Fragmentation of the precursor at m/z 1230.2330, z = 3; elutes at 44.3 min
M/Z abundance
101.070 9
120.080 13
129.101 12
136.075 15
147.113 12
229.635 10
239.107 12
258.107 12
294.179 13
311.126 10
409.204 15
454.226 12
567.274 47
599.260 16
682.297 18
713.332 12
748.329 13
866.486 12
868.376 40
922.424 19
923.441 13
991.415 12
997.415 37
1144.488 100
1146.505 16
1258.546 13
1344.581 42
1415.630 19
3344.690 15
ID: MSLDAFTGVDMSFGPVQEVYVASLFEWDGTDFK
Estimated probability: 0.90
Modifications: none
Formula: C169H242N36O53S2
Theoretical neutral mass: 3687.6789 Da
Explained intensity: 69%
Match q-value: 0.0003
Protein: Outer membrane protein OmpK (VC_2305, Q9KPR1)
Location: 130-162
Precursor neutral mass: 3687.677 Da
Marked peaks: 101.070 -> imm Q, 120.080 -> imm F, 129.101 -> y1-18, 136.075 -> imm Y, 147.113 -> y1, 258.107 -> int. QE, 294.179 -> y2, 409.204 -> y3, 454.226 -> int. PVQE, 567.274 -> y5, 682.297 -> y6, 748.329 -> b7-18, 868.376 -> y7, 922.424 -> b9, 997.415 -> y8, 1144.488 -> y9, 1415.630 -> y12

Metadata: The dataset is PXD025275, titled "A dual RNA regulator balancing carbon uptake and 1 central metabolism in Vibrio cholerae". The sample was sourced from Vibrio cholerae O1 biovar El Tor str. N16961. Co-immunoprecipitation proteomics to identify proteins binding the small protein VcdP in Vibrio cholerae. Wild-type cells carrying an empty vector control or a SPA-tagged VcdP over-expression plasmid were pulled down with anti-FLAG antibody, in three replicates each. The sample: material: cell lysate immunoprecipitate; genotype: wild type with SPA-tagged vcdP over-expression plasmid; treatment: anti-FLAG pull-down; medium: LB; time: mid-log phase. The protease here was trypsin. Precursors were fragmented using HCD; instrument: Q Exactive Plus.